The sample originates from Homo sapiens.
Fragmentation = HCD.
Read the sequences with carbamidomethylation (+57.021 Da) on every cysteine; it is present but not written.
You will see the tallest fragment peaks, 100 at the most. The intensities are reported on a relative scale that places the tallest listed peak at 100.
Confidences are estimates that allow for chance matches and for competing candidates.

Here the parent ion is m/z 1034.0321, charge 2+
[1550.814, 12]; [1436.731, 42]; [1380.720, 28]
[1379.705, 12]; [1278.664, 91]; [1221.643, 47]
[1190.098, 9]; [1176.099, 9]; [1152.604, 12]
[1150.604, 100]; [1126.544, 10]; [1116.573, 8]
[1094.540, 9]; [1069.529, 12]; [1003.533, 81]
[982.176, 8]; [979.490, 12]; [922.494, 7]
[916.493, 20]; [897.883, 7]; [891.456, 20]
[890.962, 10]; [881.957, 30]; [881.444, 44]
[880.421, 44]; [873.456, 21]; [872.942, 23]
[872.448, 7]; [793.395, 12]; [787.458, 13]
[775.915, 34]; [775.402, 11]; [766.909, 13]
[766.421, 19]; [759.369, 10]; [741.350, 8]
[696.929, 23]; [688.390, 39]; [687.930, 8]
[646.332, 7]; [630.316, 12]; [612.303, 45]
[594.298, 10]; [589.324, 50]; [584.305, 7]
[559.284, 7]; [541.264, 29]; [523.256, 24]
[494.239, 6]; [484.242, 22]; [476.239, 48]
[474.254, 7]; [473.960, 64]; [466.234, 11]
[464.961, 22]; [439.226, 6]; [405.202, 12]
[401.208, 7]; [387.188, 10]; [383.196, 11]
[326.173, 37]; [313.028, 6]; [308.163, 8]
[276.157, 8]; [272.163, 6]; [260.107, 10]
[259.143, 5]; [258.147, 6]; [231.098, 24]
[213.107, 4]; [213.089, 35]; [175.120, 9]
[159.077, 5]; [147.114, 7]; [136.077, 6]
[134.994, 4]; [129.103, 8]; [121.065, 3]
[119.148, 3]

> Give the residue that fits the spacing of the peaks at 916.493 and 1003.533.
Measured gap 87.040 versus residue mass 87.032: a match to serine (S).

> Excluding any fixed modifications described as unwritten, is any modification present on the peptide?
The answer is no.

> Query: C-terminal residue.
Lysine (K)

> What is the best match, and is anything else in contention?
FRDVLGTGAFSEVILAEDK, good

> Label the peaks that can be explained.
y10 1150.604, y12 1278.664, y9 1003.533, y11 1221.643, y14 1436.731, b6 688.390, y17-H2O²⁺ 873.456, y8 916.493, y7 787.458, y15-NH3²⁺ 766.909, b13 1379.705, y15²⁺ 775.402, y1-H2O 129.103, y1 147.114, int LGT 272.163

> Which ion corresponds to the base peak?
For m/z 1150.604, the assignment is y10: the last 10 residues (FSEVILAEDK), charge 1+.

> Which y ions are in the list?
y1, y7, y8, y9, y10, y11, y12, y14 and y15.